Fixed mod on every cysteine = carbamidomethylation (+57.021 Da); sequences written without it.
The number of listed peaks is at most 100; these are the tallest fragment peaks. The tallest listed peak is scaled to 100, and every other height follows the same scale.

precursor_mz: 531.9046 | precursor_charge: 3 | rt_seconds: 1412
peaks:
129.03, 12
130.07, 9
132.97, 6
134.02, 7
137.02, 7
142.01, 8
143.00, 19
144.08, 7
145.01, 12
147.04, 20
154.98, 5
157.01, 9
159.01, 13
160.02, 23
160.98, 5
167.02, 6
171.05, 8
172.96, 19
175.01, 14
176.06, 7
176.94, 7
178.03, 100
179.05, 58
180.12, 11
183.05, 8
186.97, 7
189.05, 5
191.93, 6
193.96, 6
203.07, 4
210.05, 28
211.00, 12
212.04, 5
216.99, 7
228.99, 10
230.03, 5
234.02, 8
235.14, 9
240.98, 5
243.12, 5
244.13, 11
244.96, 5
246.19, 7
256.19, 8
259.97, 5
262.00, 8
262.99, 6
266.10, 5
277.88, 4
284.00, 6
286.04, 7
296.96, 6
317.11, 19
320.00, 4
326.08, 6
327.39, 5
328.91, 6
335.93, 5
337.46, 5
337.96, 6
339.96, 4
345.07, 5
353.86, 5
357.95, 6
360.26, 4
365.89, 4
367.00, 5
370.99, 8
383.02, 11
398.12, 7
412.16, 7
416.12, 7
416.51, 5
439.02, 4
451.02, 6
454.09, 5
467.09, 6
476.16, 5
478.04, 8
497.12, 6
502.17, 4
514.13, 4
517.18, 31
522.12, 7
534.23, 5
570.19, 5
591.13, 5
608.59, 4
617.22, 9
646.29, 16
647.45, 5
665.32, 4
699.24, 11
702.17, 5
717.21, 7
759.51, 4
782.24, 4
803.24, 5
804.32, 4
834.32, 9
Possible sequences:
1. GDGQESSDTAETVAAR (very high, 99%)
Modifications: none | Theoretical neutral mass: 1592.6914 Da | Error: +0.3 ppm | Intensity explained: 19% | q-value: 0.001
Ions assigned: 145.01: a2+; 154.98: b2-H2O+; 157.01: y1-H2O+; 159.01: y3++; 172.96: b2+; 175.01: y1+; 244.13: b5++; 317.11: y3+; 416.12: y4+; 517.18: y5+; 646.29: y6+; 647.45: y6+ iso1; 699.24: y7-H2O+; 717.21: y7+

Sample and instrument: Digestion enzyme: trypsin. Fragmentation used: HCD. Fragment m/z values are accurate only to about 0.5.